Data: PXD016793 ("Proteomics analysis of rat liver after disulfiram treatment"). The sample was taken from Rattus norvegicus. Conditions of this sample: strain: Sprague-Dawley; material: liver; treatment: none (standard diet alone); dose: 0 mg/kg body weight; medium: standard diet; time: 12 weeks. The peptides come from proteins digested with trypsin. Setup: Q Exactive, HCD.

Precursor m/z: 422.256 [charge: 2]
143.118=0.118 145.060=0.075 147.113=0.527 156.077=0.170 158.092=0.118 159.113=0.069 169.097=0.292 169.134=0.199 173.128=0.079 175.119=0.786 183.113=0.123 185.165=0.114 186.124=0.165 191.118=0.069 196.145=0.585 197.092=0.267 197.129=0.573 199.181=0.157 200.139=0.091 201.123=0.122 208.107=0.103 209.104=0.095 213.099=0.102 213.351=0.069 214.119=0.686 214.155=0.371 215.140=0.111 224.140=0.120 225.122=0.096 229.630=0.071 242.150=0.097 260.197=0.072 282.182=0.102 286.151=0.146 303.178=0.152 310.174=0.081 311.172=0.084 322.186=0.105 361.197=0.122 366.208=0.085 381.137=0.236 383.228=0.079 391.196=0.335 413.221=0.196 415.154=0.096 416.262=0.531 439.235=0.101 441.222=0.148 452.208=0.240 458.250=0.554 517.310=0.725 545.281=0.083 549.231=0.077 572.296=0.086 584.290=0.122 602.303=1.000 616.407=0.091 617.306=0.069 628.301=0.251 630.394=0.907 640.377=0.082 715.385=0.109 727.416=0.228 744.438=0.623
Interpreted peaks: y1-NH3 at 158.092 | y1 at 175.119 | a2 at 186.124 | b2-NH3 at 197.092 | b2 at 214.119 | y2-NH3 at 286.151 | y2 at 303.178 | b3-NH3 at 310.174 | y3 at 416.262 | y4 at 517.310 | y5 at 630.394 | y6-NH3 at 727.416 | y6 at 744.438
Sequence: VNLTIQR (confidence 0.99)
Calculated mass: 842.4974 Da
Residues whose order the peaks leave open: none